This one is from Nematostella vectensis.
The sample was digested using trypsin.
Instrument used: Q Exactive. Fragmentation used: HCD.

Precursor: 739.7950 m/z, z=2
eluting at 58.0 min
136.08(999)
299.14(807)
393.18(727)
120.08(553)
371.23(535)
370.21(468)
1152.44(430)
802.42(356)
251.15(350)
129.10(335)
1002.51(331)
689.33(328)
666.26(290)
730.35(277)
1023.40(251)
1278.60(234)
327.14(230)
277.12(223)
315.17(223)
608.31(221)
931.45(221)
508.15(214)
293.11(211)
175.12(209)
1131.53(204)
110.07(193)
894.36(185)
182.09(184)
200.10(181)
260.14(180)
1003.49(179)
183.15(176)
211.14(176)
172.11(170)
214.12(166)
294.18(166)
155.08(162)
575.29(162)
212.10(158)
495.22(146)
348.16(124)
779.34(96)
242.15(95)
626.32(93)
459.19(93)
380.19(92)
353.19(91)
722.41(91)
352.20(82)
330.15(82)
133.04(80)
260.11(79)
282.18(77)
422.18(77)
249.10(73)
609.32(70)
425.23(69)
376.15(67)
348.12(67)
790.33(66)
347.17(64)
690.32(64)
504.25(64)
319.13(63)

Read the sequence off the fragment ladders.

The precursor has m/z 739.7950 and charge 2+, which gives a neutral mass of 1477.575 Da.

Take water plus a proton (19.018) as the start and read the y series from the C-terminus:
y1 175.12: +156.10 = R
y3 422.18: +247.06 = possibly C(+57.02) + S (order not shown)
y5 666.26: +244.08 = possibly D + E, or M(+15.99) + P (order not shown)
y6 779.34: +113.08 = L/I
y7 894.36: +115.02 = D
y8 1023.40: +129.04 = E
y9 1152.44: +129.04 = E
Last y ion to MH+: 326.14 = maybe Y + Y

From these steps alone: (326.14 Da)EEDL(244.08 Da)(247.06 Da)R. Each L may be isoleucine.

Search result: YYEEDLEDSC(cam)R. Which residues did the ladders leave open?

326.14 = YY (calculated 326.127)
244.08 = ED (calculated 244.070)
247.06 = SC(cam) (calculated 247.063)
Peptide mass: 1477.567 Da (calculated).

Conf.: firm, 99%
Ion assignments:
Imm-C(cam)	133.04
Imm-Y	136.08
y1	175.12
a2	299.14
b2	327.14
y3	422.18
y5	666.26
y6	779.34
y7	894.36
y8	1023.40
y9	1152.44